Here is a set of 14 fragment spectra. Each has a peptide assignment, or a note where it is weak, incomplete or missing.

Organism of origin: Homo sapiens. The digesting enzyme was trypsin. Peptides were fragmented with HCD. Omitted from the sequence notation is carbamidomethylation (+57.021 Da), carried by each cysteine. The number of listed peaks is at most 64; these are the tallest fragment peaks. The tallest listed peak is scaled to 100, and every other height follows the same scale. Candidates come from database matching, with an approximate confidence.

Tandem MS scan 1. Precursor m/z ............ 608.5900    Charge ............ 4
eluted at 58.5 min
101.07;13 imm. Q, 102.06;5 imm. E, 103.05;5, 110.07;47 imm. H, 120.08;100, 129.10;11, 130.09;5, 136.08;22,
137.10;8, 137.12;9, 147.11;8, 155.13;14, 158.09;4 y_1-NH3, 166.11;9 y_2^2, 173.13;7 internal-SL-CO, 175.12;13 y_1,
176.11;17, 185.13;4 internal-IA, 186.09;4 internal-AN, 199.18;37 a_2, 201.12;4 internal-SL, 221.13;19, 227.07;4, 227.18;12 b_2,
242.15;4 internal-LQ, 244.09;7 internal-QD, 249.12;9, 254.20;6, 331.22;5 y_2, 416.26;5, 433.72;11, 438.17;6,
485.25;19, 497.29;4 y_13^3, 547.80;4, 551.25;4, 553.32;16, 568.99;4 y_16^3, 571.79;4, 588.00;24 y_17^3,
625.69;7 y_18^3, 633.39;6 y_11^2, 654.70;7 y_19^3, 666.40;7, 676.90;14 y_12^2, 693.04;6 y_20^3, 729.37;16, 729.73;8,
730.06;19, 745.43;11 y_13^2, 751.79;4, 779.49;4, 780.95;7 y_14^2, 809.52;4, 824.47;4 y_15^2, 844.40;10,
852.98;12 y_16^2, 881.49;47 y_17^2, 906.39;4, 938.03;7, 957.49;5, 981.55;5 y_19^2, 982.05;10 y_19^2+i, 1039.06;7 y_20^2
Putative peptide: LLQDSLGGSAHSILIANIAPERR
Estimated probability: 99%
Protein match: Kinesin-like protein KIF22 (KIF22, Q14807)
Neutral mass: 2430.331 Da
Residues whose order the peaks leave open: I13-E21
Likely also present: RNVDPFHIYFCNLK, 3+, precursor 608.31. Ions: y_1 147.11, b_4 485.25, b_6 729.37, y_6 844.40, y_7 957.49

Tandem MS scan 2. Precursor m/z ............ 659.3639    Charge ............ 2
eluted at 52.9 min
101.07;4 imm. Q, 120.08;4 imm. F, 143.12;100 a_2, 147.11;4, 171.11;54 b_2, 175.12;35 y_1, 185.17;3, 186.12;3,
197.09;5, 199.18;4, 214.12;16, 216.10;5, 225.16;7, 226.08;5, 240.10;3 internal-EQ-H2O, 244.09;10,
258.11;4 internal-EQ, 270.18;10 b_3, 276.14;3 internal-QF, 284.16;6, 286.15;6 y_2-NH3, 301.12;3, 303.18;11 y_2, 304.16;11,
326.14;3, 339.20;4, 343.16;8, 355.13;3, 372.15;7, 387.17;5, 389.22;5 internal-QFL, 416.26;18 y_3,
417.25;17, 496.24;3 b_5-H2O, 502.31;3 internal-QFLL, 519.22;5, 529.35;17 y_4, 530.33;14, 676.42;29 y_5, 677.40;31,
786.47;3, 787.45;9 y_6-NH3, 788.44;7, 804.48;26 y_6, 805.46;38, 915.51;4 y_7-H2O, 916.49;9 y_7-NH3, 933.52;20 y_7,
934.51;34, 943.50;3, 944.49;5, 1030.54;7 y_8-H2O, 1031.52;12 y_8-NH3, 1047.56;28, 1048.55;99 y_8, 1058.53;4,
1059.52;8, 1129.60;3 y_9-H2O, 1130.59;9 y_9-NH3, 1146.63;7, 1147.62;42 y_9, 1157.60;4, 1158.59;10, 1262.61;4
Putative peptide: GIVN[+0.9840]EQFLLQR
Estimated probability: 70%
Competing matches: GIVNEQ[+0.9840]FLLQR, probability 20%; GIVNEQFLLQ[+0.9840]R, probability 10%
Protein match: Very long-chain specific acyl-CoA dehydrogenase, mitochondrial (ACADVL, P49748)
Neutral mass: 1316.713 Da

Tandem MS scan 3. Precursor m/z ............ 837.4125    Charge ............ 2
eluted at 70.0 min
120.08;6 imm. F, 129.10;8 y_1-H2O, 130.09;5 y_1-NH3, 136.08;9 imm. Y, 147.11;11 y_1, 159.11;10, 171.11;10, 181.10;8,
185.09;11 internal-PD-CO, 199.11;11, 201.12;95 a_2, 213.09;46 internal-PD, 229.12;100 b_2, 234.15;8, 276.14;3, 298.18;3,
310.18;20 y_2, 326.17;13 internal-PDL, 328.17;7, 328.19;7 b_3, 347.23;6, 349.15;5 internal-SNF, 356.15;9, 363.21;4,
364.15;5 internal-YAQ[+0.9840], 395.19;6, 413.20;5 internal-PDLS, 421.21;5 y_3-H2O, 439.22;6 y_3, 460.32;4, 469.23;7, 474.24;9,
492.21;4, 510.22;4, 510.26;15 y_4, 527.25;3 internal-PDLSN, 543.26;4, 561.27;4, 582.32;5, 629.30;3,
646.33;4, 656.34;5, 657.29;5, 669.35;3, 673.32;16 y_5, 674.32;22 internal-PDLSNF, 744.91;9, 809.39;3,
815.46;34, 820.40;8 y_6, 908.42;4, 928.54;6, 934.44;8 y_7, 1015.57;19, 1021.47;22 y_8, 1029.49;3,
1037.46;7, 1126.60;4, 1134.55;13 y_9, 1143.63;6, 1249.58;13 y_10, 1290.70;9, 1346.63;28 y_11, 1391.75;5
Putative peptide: DLVPDLSNFYAQ[+0.9840]YK
Estimated probability: 99%
Protein match: Succinate dehydrogenase [ubiquinone] iron-sulfur subunit, mitochondrial (SDHB, P21912)
Neutral mass: 1672.810 Da
Residues whose order the peaks leave open: D1-L2

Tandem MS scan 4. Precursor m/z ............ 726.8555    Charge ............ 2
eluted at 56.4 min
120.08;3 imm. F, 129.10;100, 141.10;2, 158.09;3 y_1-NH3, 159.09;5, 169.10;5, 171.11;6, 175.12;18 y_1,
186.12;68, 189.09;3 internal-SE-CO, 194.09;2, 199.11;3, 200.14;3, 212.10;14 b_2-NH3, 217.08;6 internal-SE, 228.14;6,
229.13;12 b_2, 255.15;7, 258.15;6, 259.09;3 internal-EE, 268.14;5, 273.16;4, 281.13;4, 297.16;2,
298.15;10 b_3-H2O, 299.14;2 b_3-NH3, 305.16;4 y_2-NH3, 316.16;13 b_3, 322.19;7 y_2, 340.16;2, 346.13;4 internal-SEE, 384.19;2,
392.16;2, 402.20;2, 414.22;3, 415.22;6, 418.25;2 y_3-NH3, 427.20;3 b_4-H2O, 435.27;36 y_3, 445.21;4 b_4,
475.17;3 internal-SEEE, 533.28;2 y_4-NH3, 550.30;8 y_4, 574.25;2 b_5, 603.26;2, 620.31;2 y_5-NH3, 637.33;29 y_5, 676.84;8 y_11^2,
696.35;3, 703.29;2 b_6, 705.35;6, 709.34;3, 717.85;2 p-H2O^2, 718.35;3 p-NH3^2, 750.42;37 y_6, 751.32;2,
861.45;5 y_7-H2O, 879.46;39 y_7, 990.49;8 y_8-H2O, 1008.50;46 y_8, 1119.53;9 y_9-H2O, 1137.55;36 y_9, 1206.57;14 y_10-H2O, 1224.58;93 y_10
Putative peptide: [+43.0058]-GKSEEELSDLFR
Estimated probability: 99%
Protein match: Troponin C, slow skeletal and cardiac muscles (TNNC1, P63316)
Neutral mass: 1451.696 Da
Residues whose order the peaks leave open: none

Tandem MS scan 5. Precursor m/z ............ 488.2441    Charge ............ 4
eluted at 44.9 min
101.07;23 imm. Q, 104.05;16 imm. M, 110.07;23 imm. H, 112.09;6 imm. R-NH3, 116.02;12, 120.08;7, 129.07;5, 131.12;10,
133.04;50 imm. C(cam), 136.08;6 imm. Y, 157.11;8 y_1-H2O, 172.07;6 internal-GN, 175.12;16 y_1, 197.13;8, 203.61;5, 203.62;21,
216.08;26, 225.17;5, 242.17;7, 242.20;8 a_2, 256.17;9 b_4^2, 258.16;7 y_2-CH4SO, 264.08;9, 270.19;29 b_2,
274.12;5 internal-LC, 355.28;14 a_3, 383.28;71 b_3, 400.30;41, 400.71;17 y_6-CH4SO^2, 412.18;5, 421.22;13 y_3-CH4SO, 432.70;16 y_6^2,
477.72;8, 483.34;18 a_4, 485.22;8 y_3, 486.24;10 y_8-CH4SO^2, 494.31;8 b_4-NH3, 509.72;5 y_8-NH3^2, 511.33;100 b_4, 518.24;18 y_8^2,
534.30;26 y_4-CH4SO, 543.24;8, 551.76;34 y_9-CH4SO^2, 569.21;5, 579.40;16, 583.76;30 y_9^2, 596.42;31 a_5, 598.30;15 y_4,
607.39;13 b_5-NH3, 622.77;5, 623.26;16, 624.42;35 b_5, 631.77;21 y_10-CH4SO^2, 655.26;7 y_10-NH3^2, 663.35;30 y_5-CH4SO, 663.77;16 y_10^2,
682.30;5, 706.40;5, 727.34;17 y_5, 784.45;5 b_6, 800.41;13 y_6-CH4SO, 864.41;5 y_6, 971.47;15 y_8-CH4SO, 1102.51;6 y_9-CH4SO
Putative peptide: RILQLCMGNHELYM[+15.9949]R
Estimated probability: 99%
Protein match: Ezrin (EZR, P15311)
Neutral mass: 1948.947 Da
Residues whose order the peaks leave open: R1-I2, G8-N9, Y13-M14

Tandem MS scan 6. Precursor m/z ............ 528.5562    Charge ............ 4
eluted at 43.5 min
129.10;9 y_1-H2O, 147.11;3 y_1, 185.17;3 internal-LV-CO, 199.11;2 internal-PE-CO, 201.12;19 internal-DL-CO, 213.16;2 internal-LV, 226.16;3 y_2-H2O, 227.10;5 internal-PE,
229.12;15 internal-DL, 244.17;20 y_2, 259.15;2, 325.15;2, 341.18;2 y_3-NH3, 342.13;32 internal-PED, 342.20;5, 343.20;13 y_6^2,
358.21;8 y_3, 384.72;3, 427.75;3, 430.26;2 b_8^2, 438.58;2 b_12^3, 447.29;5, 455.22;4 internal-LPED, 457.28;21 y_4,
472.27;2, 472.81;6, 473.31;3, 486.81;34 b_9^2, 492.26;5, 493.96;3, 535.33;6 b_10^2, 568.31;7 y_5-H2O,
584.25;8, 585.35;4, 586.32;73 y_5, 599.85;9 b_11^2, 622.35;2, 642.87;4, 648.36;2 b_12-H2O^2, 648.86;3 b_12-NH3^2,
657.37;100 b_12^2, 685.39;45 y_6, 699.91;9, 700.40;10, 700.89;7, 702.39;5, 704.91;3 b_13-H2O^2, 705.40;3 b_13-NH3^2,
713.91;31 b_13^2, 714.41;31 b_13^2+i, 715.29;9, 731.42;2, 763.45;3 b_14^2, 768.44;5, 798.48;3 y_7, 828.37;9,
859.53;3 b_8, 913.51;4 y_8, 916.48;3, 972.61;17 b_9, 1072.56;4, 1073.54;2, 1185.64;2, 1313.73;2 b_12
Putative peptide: KIGARVYALPEDLVEVNPK
Estimated probability: 99%
Protein match: Plastin-2 (LCP1, P13796)
Neutral mass: 2110.196 Da
Residues whose order the peaks leave open: K1-A8

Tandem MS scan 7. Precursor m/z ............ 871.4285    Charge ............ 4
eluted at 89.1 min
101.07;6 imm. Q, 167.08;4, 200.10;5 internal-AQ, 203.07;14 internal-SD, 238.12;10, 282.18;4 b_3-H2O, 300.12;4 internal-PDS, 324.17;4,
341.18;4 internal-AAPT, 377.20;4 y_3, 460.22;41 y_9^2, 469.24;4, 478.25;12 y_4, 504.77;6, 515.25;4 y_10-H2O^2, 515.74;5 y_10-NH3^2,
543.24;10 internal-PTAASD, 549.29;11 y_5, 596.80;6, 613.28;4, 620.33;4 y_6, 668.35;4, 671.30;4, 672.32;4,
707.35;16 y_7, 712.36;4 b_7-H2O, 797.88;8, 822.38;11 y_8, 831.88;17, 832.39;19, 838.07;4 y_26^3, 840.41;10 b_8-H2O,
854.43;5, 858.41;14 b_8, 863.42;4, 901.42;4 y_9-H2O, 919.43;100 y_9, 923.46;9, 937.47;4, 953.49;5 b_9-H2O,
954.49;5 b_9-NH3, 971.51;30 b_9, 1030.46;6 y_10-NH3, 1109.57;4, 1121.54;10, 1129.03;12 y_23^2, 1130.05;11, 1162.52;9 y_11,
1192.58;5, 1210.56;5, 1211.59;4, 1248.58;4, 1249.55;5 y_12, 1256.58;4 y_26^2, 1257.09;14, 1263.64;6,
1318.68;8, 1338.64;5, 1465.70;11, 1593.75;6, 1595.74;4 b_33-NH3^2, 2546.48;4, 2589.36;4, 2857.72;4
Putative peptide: VSLEETAQLPSAPQGSRAAPTAASDQPDSAATTEK
Estimated probability: 90%
Protein match: Partner of Y14 and mago (PYM1, Q9BRP8)
Neutral mass: 3481.685 Da
Residues whose order the peaks leave open: V1-Q8, P10-A12, P13-A23, D25-Q26, T33-K35

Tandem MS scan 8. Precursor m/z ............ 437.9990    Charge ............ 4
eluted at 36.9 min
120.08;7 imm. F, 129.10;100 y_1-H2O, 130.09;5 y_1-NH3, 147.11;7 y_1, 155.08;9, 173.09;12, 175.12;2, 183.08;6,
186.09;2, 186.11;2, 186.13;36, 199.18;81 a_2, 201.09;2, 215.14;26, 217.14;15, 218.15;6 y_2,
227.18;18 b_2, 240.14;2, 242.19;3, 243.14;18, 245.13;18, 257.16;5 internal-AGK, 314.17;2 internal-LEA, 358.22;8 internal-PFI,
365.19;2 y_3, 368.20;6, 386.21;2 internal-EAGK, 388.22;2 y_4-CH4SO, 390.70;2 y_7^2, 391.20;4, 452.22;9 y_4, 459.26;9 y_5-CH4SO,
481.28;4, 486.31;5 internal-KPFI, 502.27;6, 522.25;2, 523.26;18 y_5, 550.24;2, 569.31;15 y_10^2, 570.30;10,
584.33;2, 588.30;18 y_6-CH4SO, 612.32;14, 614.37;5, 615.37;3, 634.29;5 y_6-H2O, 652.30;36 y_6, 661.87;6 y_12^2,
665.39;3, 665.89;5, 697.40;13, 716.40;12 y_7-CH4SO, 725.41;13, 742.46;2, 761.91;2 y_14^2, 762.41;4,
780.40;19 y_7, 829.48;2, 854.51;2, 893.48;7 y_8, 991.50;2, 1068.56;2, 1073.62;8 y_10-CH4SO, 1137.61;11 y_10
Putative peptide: LLEAGKPFIKEASM[+15.9949]AK
Estimated probability: 99%
Protein match: Short/branched chain specific acyl-CoA dehydrogenase, mitochondrial (ACADSB, P45954)
Neutral mass: 1747.967 Da
Residues whose order the peaks leave open: E3-A4, G5-K6, P7-F8

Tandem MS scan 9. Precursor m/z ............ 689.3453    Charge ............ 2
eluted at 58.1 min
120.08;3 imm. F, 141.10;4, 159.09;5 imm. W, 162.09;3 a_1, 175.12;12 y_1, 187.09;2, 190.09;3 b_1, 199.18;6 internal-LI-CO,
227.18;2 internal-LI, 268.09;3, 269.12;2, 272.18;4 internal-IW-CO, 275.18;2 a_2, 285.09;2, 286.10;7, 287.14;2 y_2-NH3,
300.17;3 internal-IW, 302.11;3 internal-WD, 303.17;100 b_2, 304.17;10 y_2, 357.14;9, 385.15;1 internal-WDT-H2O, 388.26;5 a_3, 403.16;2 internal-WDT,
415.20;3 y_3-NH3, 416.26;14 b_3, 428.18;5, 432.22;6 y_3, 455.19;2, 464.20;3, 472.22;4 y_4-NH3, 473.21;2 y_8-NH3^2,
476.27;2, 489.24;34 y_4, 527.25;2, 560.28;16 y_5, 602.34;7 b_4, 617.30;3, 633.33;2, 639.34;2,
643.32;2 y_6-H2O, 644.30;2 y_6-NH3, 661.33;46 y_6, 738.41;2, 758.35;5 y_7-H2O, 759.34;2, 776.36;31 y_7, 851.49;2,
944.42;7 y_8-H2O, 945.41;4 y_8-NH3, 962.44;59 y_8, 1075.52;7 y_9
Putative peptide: [+42.0106]-FLIWDTAGQER
Estimated probability: 99%
Neutral mass: 1376.676 Da
Residues whose order the peaks leave open: none

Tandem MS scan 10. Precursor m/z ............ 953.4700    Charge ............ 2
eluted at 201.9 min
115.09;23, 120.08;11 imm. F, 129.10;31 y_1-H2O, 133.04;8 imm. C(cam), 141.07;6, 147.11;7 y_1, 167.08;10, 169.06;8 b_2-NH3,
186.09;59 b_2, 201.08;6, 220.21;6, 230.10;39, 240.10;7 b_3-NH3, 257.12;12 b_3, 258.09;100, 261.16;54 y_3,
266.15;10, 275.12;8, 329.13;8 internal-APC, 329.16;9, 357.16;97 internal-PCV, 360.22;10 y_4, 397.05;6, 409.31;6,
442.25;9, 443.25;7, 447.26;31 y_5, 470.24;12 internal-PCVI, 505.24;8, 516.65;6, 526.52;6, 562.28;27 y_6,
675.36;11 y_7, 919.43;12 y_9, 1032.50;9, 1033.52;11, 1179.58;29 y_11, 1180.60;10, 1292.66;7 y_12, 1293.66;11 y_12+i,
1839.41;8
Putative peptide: ANAPCVIFIDELDSVGGK at M+1
Estimated probability: 90%
Protein match: ATP-dependent zinc metalloprotease YME1L1 (YME1L1, Q96TA2)
Neutral mass: 1904.925 Da (M+1 peak)
Residues whose order the peaks leave open: A1-N2, P4-V6, F8-I9, D10-E11

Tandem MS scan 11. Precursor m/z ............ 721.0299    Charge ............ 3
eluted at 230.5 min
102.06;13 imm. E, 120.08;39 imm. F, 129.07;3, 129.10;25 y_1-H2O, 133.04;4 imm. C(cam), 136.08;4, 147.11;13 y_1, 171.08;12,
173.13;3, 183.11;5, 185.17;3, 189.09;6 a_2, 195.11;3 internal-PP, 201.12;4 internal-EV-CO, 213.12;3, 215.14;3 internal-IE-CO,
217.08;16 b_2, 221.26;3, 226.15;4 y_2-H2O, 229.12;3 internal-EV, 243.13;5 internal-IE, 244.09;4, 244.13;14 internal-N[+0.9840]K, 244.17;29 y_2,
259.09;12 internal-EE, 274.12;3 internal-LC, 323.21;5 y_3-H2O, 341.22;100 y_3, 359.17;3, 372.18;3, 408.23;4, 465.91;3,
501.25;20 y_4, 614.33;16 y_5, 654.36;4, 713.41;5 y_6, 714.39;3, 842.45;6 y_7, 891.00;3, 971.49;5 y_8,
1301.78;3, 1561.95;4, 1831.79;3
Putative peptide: TDVN[+0.9840]KIEEFLEEVLCPPK
Estimated probability: 98%
Protein match: Chloride intracellular channel protein 4 (CLIC4, Q9Y696)
Neutral mass: 2160.068 Da
Residues whose order the peaks leave open: T1-D2, V3-L10

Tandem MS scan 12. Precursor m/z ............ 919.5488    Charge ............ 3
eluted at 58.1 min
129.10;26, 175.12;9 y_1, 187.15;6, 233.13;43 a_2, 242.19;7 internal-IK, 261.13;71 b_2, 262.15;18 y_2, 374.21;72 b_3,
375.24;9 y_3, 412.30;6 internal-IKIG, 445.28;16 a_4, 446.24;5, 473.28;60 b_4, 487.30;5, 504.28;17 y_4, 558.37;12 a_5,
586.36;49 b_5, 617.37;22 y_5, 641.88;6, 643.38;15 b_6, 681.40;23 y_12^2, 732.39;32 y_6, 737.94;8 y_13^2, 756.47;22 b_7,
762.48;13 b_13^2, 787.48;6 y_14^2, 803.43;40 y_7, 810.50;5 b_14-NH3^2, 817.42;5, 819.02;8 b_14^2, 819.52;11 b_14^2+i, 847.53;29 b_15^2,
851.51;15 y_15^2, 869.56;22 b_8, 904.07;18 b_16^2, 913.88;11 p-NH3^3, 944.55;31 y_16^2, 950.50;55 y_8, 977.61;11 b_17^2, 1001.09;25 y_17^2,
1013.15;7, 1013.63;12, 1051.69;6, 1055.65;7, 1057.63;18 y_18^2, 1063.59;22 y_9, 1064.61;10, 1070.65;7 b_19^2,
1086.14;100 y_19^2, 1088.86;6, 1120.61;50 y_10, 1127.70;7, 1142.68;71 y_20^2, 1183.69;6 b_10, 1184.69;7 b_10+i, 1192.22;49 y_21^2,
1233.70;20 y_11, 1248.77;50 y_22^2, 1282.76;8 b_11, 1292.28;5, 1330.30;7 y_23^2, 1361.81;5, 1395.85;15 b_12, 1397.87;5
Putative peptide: PYLVLGLLWQVIKIGLFADIELSR
Estimated probability: 99%
Protein match: Plastin-2 (LCP1, P13796)
Neutral mass: 2755.625 Da
Residues whose order the peaks leave open: none

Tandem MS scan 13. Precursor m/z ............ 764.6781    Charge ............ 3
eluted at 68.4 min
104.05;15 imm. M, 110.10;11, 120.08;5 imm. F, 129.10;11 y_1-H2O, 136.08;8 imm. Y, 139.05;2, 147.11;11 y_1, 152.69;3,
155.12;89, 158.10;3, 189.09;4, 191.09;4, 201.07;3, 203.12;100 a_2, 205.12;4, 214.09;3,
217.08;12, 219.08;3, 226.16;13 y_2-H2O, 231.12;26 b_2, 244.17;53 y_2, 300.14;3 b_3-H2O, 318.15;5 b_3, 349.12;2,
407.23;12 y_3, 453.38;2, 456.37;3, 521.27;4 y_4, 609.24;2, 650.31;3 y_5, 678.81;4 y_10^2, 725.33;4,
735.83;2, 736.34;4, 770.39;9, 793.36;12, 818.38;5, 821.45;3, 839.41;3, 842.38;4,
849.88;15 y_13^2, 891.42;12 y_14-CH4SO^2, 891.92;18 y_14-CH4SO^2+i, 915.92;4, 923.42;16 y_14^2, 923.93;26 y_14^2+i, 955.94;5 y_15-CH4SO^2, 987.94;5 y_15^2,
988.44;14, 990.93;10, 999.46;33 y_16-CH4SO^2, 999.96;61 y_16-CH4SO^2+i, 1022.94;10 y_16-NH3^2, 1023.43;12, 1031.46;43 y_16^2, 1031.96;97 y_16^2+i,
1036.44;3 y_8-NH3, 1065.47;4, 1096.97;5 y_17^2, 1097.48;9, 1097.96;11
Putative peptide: VMSEFNNNFRQQM[+15.9949]ENYPK
Estimated probability: 99%
Protein match: CD63 antigen (CD63, P08962)
Neutral mass: 2291.012 Da
Residues whose order the peaks leave open: F9-M13

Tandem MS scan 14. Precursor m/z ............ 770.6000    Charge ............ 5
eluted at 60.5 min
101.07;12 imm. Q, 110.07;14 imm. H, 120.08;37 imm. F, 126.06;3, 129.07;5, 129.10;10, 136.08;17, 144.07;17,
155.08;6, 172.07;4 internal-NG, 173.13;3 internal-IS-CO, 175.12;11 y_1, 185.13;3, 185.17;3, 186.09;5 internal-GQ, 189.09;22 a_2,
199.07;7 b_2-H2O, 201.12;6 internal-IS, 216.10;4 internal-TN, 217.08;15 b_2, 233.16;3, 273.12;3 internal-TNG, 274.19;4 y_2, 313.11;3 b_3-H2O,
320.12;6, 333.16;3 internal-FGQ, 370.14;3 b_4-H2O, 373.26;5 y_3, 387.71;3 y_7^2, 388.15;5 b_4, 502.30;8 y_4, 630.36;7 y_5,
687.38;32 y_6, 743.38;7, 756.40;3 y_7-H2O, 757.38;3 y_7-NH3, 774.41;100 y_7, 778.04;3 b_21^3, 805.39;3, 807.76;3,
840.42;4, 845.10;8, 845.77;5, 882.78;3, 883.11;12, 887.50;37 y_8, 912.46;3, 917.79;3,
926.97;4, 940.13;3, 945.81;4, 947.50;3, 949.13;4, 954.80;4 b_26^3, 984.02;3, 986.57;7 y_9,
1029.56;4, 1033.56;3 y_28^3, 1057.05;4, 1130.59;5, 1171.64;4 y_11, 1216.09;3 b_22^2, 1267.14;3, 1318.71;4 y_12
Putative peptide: DTNGSQFFITTKPTPHLDGHHVVFGQVISGQEVVR at M+1
Estimated probability: 90%
Protein match: Peptidyl-prolyl cis-trans isomerase G (PPIG, Q13427)
Neutral mass: 3847.964 Da (M+1 peak)
Residues whose order the peaks leave open: D1-T2, N3-G4, S5-F7, F8-H21, G25-Q26